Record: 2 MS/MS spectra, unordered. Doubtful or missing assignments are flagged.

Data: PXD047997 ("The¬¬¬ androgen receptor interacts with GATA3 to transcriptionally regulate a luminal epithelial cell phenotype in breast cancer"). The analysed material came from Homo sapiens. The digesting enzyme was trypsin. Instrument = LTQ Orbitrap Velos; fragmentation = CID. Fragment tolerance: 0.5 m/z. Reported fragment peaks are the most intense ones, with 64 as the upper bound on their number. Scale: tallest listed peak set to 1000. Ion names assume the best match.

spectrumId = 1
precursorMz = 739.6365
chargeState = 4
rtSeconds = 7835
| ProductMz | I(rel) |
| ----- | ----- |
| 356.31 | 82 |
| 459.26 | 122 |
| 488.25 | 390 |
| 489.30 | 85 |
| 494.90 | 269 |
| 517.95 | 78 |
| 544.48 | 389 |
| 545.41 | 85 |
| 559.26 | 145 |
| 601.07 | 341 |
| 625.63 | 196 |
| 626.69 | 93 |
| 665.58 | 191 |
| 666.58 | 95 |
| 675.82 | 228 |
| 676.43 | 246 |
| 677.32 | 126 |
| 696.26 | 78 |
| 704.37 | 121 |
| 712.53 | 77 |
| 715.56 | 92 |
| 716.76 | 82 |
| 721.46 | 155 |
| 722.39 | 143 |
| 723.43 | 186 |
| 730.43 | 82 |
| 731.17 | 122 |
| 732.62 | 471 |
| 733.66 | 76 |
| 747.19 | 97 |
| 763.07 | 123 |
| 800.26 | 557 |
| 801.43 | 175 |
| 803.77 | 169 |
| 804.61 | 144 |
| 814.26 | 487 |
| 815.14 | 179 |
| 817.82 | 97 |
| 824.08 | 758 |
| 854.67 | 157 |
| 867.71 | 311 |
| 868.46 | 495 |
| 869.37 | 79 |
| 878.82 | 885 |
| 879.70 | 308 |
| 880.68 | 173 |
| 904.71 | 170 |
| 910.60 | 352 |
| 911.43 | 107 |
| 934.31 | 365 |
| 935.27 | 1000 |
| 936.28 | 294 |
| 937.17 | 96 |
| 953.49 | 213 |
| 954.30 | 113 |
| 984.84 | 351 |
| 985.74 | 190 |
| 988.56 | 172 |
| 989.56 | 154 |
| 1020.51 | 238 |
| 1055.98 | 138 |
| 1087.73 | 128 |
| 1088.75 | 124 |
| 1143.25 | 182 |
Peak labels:
  488.25 y5
  559.26 y6 +A
  625.63 y12++
  732.62 y14++ +LT
  814.26 y15++ +Y
  878.82 y16++ +E
  935.27 y17++ +L
  984.84 y18++ +V
  1020.51 y19++ +A
  1055.98 y20++ +A
  356.31 b5
  715.56 b8 +PVY
  988.56 b11 +MAA
  1087.73 b12 +V
  665.58 b14++ +LE
  747.19 b15++ +Y
  803.77 b16++ +L
  489.30 y5 M+1
Proposed sequence: VGAGAPVYMAAVLEYLTAEILELAGNAAR, carrying a sodium ion in place of a proton (+21.982 Da) at an undetermined site [fairly confident]

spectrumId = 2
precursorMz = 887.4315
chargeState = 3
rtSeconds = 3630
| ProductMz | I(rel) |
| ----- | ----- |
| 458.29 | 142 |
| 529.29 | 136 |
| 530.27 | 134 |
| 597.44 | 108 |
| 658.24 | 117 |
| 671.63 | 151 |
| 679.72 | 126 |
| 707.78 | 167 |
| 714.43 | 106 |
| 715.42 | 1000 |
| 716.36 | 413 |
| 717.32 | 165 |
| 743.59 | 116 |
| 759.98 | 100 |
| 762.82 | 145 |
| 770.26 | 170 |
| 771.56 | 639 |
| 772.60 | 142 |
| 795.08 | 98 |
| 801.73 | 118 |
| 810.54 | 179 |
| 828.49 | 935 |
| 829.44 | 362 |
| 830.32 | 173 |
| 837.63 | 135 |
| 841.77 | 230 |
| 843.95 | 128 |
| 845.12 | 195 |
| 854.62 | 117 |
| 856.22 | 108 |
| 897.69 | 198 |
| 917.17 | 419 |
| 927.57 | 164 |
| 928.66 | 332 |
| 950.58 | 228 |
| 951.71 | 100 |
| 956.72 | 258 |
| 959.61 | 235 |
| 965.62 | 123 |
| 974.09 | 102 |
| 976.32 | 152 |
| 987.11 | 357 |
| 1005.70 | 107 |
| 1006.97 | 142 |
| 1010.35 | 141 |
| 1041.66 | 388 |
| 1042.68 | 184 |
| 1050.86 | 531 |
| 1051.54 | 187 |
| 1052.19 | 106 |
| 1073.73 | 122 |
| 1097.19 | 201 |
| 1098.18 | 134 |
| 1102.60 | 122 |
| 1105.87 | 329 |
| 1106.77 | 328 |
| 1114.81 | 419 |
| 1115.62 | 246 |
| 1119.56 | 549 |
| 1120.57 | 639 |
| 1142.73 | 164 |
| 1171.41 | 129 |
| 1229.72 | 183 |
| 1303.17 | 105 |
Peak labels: none made
Proposed sequence: no peptide assigned